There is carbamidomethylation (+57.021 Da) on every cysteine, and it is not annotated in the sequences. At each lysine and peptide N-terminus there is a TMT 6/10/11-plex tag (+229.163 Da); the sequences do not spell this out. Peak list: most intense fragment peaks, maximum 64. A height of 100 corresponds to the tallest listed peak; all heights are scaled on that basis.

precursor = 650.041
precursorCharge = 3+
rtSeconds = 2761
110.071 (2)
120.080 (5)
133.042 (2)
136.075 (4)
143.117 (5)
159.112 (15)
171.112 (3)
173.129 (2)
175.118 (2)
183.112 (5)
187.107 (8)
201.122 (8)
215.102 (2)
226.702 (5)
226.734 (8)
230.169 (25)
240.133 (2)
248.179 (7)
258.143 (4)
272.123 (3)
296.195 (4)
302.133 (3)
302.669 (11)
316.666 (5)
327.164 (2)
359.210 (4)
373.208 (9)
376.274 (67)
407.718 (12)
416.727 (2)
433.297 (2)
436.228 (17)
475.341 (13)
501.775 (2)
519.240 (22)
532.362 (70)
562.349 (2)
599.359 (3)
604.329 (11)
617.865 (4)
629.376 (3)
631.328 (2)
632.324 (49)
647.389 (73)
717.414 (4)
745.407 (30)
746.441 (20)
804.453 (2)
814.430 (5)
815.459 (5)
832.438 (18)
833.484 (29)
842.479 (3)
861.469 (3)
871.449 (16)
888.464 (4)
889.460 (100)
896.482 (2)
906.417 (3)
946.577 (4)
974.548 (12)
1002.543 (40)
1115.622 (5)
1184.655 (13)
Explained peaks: 133.04 (Imm-C(cam)), 143.12 (internal GL-CO), 159.11 (internal SV-CO), 171.11 (internal GL), 173.13 (internal LS-CO), 183.11 (internal LS-H2O), 187.11 (internal SV), 201.12 (internal LS), 215.10 (internal VD), 230.17 (tag ion), 240.13 (internal LSG-H2O), 258.14 (internal LSG), 272.12 (internal VDG), 302.13 (internal SVD), 359.21 (b1), 376.27 (y1), 475.34 (y2), 519.24 (b2), 532.36 (y3), 604.33 (a3), 629.38 (y4-H2O), 632.32 (b3), 647.39 (y4), 717.41 (a4), 745.41 (b4), 804.45 (a5), 814.43 (b5-H2O), 832.44 (b5), 833.48 (y6), 861.47 (a6), 871.45 (b6-H2O), 889.46 (b6), 946.58 (y7), 974.55 (precursor(2+)), 1002.54 (b7), 1115.62 (b8), 1184.66 (b9-H2O)
Candidates:
1. ECILSGLLSVDGVK (confidence 0.99)
PTMs: only the fixed ones
Molecular formula: C80[13C]8H152N18[15N]2O26S
Monoisotopic mass: 1947.1116 Da
Cleavages seen: 12 of 13
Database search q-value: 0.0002
Protein's organism: Arabidopsis thaliana
Observed mass: 1947.101 Da
Residues whose order the peaks leave open: S9-V10

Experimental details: Material from Arabidopsis thaliana was analysed. The sample: material: whole seedlings. Protein digestion was performed with trypsin. Instrument and fragmentation method: Q Exactive, HCD.